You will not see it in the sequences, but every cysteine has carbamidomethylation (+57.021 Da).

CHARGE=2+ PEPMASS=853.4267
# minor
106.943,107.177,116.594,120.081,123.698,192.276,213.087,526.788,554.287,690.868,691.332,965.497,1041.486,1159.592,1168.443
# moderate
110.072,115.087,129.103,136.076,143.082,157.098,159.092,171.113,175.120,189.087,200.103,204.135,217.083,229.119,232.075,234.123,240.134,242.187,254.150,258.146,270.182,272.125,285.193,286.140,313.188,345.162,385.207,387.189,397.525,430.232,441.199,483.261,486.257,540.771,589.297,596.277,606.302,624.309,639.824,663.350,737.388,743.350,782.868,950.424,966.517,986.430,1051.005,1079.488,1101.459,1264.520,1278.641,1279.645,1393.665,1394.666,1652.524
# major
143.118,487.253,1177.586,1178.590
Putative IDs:
1. (carb)-VGIDTPDIDIHGPEGK (85%)
PTMs: carbamylation on the N-terminus; Elemental formula: C73H116N20O27; Error: +4.1 ppm; Bonds covered: 12 of 15; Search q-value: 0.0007; Protein: Neuroblast differentiation-associated protein AHNAK (AHNAK, Q09666); Location: 4560-4575; Species: Homo sapiens; Precursor neutral mass: 1704.839 Da; Order not fixed by the main ion series: I8-D9, P13-E14, G15-K16
Peak assignments: 487.253 is y5, 1178.590 is y11 13C, 1177.586 is y11, 624.309 is y6, 200.103 is b2, 285.193 is a3, 143.082 is b1, 589.297 is y11(2+), 286.140 is int. GID, 737.388 is y7, 115.087 is a1, 129.103 is y1-18, 313.188 is b3, 387.189 is int. GIDT, 639.824 is y12(2+), 1393.665 is y13, 441.199 is int. PDID, 430.232 is y4, 1279.645 is y12 13C, 1278.641 is y12, 540.771 is y10(2+), 110.072 is imm. H, 606.302 is y6-18, 204.135 is y2, 483.261 is y9(2+), 1159.592 is y11-18, 965.497 is y9, 554.287 is int. PDIDI

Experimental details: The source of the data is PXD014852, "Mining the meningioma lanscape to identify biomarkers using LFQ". Species of origin: Homo sapiens. Conditions of this sample: material: brain tumor tissue; clinical group: meningioma. The protease used was trypsin. The fragmentation method was HCD, and the measurements were made on Q Exactive.